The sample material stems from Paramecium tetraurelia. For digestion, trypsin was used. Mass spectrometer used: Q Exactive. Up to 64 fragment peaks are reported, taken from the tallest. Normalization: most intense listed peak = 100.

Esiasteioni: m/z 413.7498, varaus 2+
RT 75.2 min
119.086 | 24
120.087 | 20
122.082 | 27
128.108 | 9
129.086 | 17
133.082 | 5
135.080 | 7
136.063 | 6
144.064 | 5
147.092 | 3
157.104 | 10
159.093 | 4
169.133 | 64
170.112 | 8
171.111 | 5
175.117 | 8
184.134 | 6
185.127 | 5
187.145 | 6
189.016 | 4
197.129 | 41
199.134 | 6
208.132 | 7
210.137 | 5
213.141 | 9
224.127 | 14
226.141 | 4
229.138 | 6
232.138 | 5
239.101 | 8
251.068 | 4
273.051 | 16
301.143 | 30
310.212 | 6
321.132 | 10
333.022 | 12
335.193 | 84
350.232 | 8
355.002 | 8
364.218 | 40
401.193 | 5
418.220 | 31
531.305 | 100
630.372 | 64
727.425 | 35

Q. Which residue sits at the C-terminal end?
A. R (arginine).

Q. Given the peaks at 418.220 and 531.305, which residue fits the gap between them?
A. The gap comes to 113.085. The residue that fits is leucine or isoleucine (L/I), residue mass 113.084.

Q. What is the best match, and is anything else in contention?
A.
#1 VPVLWGR 0.99

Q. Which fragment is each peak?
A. 531.305 is y4; 169.133 is a2; 630.372 is y5; 197.129 is b2; 364.218 is y6^2; 727.425 is y6; 418.220 is y3; 175.117 is y1; 310.212 is int(PVL); 401.193 is y3-NH3; 232.138 is y2; 159.093 is W immonium

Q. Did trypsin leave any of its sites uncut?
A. No.

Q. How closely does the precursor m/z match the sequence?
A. Calculated m/z 413.7503 implies an error of -1.3 ppm.

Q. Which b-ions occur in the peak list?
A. b2.